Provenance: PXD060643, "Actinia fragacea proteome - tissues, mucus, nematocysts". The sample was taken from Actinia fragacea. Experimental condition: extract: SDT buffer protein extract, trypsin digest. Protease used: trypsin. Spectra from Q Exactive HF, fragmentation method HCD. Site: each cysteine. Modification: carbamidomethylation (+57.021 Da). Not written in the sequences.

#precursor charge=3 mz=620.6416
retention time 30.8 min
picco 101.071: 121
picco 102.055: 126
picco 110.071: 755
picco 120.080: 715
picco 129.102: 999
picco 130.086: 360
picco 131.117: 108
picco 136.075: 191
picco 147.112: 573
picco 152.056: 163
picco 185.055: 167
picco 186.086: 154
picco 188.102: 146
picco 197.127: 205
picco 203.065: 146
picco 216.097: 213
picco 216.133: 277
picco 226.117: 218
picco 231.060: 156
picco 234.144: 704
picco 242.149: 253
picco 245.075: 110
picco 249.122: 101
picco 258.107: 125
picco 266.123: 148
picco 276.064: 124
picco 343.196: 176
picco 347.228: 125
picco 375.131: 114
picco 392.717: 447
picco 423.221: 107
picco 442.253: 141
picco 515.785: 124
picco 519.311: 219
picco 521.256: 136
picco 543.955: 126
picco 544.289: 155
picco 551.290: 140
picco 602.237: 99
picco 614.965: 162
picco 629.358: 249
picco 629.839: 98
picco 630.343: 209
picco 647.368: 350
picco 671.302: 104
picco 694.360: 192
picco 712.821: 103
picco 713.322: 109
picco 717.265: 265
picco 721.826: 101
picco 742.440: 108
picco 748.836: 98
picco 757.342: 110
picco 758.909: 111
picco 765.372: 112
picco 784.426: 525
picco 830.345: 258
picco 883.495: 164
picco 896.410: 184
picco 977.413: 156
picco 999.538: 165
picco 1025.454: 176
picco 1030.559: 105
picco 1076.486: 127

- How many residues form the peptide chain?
  Its length is 16 residues.

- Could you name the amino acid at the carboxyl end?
  Lysine, K.

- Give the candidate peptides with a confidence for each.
  1) DDNKEDIFVHQTAISK (confidence 0.99)

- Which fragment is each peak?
  129.102 (y1-H2O), 110.071 (Imm-H), 120.080 (Imm-F), 234.144 (y2), 147.112 (y1), 784.426 (y7), 392.717 (y7++), 130.086 (y1-NH3), 647.368 (y6), 216.133 (y2-H2O), 717.265 (b6), 830.345 (b7), 629.358 (y6-H2O), 519.311 (y5), 630.343 (y6-NH3), 694.360 (y12++), 883.495 (y8), 614.965 (prec-NH3+++), 231.060 (b2), 977.413 (b8), 544.289 (y14+++ M+1), 266.123 (int. HQ), 203.065 (a2), 442.253 (y8++), 1076.486 (b9), 102.055 (Imm-E), 543.955 (y14+++), 347.228 (y3), 515.785 (y9++), 101.071 (Imm-Q), 757.342 (b13++), 245.075 (int. ED), 713.322 (b12-H2O++ M+1), 1030.559 (y9), 671.302 (b11++), 712.821 (b12-H2O++), 721.826 (b12++), 602.237 (b5), 748.836 (b13-NH3++), 629.839 (y11++)